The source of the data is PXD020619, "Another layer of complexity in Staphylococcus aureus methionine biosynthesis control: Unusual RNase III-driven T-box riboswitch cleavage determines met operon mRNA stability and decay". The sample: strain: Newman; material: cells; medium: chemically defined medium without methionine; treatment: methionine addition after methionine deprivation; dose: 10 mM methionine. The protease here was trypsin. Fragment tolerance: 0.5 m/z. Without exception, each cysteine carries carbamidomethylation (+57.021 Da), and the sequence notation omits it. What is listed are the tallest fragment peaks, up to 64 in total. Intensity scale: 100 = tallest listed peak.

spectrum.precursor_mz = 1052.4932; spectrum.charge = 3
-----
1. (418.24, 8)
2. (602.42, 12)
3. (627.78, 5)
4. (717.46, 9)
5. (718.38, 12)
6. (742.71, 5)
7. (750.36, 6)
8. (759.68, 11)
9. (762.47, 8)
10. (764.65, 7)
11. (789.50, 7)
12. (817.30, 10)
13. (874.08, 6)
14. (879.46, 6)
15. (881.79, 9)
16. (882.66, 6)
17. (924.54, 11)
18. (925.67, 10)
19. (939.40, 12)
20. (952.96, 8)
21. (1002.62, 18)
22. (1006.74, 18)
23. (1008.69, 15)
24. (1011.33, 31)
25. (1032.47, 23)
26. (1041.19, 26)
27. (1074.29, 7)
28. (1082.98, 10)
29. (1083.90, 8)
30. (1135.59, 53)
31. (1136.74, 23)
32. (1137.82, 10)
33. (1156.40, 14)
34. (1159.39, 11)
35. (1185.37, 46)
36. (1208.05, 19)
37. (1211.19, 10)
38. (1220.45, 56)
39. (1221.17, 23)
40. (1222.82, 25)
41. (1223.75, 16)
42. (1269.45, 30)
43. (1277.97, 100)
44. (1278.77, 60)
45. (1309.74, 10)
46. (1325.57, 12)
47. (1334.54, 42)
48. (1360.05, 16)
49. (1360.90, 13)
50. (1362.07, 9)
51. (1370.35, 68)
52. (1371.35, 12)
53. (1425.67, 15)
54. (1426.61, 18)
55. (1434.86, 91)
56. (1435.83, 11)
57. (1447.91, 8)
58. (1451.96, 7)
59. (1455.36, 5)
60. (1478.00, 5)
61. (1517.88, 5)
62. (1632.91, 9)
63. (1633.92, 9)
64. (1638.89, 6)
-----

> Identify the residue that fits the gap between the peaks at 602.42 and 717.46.
Taking the difference yields 115.04, in agreement with aspartate (D), residue mass 115.03.

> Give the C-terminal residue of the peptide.
Lysine, written K.

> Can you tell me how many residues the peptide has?
The peptide is 29 residues long.

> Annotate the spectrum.
1277.97 = y24²⁺; 1220.45 = y23²⁺; 1135.59 = y10; 1334.54 = y25²⁺; 1011.33 = b19²⁺; 1222.82 = y11; 1136.74 = y10 iso1; 1032.47 = y19²⁺; 1223.75 = y11 iso1; 1360.05 = b25-H2O²⁺ or y12; 1156.40 = y21²⁺; 939.40 = y17²⁺; 602.42 = b5; 759.68 = y14²⁺; 1082.98 = y20²⁺; 817.30 = y15²⁺; 1633.92 = y15 iso1; 717.46 = b6; 1632.91 = y15; 418.24 = b3; 762.47 = y7; 1638.89 = b15; 1517.88 = y14

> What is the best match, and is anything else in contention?
CKEAIDAGFTSVMIDASHSPFEENVATTK, probability 0.99